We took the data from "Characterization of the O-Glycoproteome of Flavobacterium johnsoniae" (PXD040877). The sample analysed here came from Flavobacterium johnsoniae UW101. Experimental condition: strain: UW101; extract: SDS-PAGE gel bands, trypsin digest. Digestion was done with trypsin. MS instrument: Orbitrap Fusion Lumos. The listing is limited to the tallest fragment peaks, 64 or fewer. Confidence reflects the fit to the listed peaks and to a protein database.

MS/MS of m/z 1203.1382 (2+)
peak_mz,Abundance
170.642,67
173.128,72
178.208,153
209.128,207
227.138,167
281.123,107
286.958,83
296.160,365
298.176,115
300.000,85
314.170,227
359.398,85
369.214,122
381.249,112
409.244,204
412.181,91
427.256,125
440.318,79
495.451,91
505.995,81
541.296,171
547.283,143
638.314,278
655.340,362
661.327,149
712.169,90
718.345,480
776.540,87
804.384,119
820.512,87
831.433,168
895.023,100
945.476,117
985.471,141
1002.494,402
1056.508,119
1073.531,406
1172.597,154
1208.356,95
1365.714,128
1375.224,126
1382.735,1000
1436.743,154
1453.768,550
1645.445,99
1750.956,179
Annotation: 547.283 y5 | 661.327 y6 +N | 718.345 y7 +G | 831.433 y8 +L | 945.476 y9 +N | 1002.494 y10 +G | 1073.531 y11 +A | 1172.597 y12 +V | 1382.735 y14 +PI | 1453.768 y15 +A | 1750.956 y18 +PSI | 227.138 b2 +[Acetyl]-LA | 314.170 b3 +S | 427.256 b4 +L | 541.296 b5 +N | 655.340 b6 +N | 985.471 y10-NH3 | 1056.508 y11-NH3 | 1365.714 y14-NH3 | 1436.743 y15-NH3 | 209.128 b2-H2O | 296.160 b3-H2O | 409.244 b4-H2O | 638.314 b6-NH3 | 298.176 int PSI | 369.214 int PSIA | 381.249 int APIV
Proposed peptide: [Acetyl]-LASLNNPSIAPIVAGNLGNGQNTK
Chance of being right: 90%
Close rivals: none
Calculated mass: 2404.2710 Da
From protein: SusC-like TonB-dependent receptor (Fjoh_3525, A5FE36)
Protein positions: 761-784
Species: Flavobacterium johnsoniae
Precursor neutral mass: 2404.262 Da